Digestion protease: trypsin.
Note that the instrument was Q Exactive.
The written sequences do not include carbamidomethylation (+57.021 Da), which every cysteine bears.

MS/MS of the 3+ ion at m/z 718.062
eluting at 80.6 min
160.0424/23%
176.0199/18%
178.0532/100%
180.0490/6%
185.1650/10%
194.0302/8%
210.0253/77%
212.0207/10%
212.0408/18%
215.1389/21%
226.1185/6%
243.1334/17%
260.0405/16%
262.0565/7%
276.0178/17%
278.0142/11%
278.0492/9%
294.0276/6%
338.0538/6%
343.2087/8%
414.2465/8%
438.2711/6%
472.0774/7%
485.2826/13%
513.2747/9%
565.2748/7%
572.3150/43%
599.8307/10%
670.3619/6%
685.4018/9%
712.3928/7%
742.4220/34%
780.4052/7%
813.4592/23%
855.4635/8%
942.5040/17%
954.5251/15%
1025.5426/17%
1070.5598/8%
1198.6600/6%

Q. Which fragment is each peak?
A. 572.3150 y6 | 742.4220 y8 | 813.4592 y9 | 215.1389 a2 | 942.5040 y10 | 243.1334 b2 | 954.5251 b8 | 485.2826 y5 | 599.8307 y12++ | 685.4018 y7 | 855.4635 b7 | 1070.5598 y11 | 414.2465 y4 | 343.2087 y3 | 712.3928 p-NH3+++ | 1198.6600 y12 | 670.3619 b11++

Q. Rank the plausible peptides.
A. IEEQNKIVKQEAGISAAPAR
Conf.: 0.99

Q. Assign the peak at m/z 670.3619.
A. The ion at m/z 670.3619 is b11++, corresponding to the first 11 residues (IEEQNKIVKQE), charge 2+.